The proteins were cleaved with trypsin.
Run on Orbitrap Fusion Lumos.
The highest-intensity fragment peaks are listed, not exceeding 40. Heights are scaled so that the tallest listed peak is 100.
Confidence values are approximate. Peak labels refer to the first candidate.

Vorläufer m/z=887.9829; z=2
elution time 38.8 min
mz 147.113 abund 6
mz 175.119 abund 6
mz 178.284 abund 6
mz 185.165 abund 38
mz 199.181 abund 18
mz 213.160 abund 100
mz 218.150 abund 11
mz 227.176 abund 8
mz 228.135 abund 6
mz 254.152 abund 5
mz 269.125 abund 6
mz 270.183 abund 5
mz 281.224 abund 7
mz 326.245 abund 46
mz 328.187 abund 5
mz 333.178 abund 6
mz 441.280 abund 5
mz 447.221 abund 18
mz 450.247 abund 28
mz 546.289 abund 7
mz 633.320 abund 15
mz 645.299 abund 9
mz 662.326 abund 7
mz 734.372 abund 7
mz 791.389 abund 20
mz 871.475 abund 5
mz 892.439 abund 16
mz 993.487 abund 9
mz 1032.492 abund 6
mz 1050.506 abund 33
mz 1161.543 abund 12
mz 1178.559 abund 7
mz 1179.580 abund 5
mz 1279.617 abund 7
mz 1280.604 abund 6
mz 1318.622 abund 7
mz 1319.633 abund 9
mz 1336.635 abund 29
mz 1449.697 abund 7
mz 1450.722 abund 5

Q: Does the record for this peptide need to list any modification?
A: Yes, the peptide bears deamidation on N16.

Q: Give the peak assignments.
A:
m/z 147.11: y1
m/z 218.15: y2
m/z 333.18: y3
m/z 447.22: y4
m/z 546.29: y5
m/z 633.32: y6
m/z 734.37: y7
m/z 791.39: y8
m/z 892.44: y9
m/z 993.49: y10
m/z 1050.51: y11
m/z 1178.56: y12
m/z 1279.62: y13
m/z 1336.64: y14
m/z 213.16: b2
m/z 326.25: b3
m/z 1032.49: y11-H2O
m/z 1161.54: y12-NH3
m/z 1318.62: y14-H2O
m/z 185.17: a2
m/z 199.18: internal LI-CO
m/z 227.18: internal LI
m/z 1319.63: y14-H2O isotope

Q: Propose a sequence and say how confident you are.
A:
  IVLIGTQGTTGTSVNN[+0.9840]AK (probable)